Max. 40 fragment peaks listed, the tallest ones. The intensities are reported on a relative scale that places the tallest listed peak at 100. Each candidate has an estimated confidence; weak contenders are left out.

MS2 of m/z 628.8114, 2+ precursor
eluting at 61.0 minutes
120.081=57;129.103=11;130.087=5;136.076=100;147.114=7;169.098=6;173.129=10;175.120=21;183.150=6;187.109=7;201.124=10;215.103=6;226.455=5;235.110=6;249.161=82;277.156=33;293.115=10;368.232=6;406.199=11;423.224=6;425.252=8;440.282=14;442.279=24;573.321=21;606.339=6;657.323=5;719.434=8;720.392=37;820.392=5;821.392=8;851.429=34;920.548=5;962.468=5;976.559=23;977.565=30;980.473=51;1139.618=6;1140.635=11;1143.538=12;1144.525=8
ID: LYEMFMGPLR
How sure: 99%
Chemical formula: C58H89N13O14S2
Backbone bonds with an ion: 7 of 9
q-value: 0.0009
Observed mass: 1255.608 Da
Fragment ions:
120.081=57 [imm(F)];129.103=11 [unknown];130.087=5 [unknown];136.076=100 [imm(Y)];147.114=7 [unknown];169.098=6 [unknown];173.129=10 [unknown];175.120=21 [y1];183.150=6 [unknown];187.109=7 [unknown];201.124=10 [unknown];215.103=6 [unknown];226.455=5 [unknown];235.110=6 [unknown];249.161=82 [a2];277.156=33 [b2];293.115=10 [internal-YE];368.232=6 [y3-NH3];406.199=11 [b3];423.224=6 [unknown];425.252=8 [y4-NH3];440.282=14 [unknown];442.279=24 [y4];573.321=21 [y5];606.339=6 [unknown];657.323=5 [unknown];719.434=8 [unknown];720.392=37 [y6];820.392=5 [unknown];821.392=8 [unknown];851.429=34 [y7];920.548=5 [unknown];962.468=5 [y8-H2O];976.559=23 [unknown];977.565=30 [unknown];980.473=51 [y8];1139.618=6 [unknown];1140.635=11 [unknown];1143.538=12 [y9];1144.525=8 [unknown]

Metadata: For digestion, trypsin was used. Ions fragmented via HCD.